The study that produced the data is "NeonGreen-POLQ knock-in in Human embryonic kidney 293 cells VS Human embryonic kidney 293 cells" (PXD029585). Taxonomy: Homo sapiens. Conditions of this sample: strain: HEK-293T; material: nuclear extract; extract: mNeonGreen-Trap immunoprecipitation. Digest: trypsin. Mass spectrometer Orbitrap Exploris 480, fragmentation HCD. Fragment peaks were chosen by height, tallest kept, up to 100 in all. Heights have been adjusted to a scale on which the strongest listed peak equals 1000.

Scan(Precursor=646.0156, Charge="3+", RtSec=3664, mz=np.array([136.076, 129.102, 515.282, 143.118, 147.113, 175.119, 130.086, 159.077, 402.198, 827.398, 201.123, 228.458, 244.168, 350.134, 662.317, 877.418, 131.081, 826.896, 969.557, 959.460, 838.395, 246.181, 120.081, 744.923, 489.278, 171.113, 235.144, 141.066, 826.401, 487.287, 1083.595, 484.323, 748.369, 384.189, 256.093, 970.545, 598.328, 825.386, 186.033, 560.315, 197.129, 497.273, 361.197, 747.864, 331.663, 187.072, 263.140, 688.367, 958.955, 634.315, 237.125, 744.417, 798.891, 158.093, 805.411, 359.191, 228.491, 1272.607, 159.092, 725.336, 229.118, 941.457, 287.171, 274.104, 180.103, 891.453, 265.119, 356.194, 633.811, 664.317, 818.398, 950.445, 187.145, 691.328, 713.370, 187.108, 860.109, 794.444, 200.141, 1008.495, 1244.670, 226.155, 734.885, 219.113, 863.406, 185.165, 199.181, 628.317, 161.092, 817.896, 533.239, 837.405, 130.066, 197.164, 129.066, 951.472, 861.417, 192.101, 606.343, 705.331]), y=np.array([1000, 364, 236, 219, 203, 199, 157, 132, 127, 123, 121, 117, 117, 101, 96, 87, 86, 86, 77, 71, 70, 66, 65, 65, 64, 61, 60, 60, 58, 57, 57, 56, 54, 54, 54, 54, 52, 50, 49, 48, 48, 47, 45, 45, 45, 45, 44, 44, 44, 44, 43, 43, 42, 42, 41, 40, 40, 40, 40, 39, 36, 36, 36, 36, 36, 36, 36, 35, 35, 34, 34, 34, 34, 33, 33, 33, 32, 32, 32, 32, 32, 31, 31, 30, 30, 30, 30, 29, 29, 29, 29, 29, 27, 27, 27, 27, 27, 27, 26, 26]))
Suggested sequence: DAYVYLKNPPRDFLPK
Reliability: 0.99
PTMs: none; Elemental formula: C92H138N22O24; Calculated mass: 1935.0254 Da; Explained intensity: 37%; Backbone bonds with an ion: 8 of 15; Measured neutral mass: 1935.025 Da; Residues whose order the peaks leave open: D1-A2, Y5-L6, P9-L14
Annotated peaks: 136.076: imm Y; 129.102: y1-H2O; 147.113: y1; 130.086: y1-NH3; 159.077: a2; 244.168: y2; 350.134: b3; 969.557: y8; 120.081: imm F; 744.923: y12++ M+1; 487.287: y4-NH3; 1083.595: y9; 187.072: b2; 744.417: y12++; 725.336: b6; 950.445: b8-NH3; 226.155: y2-H2O; 606.343: y10++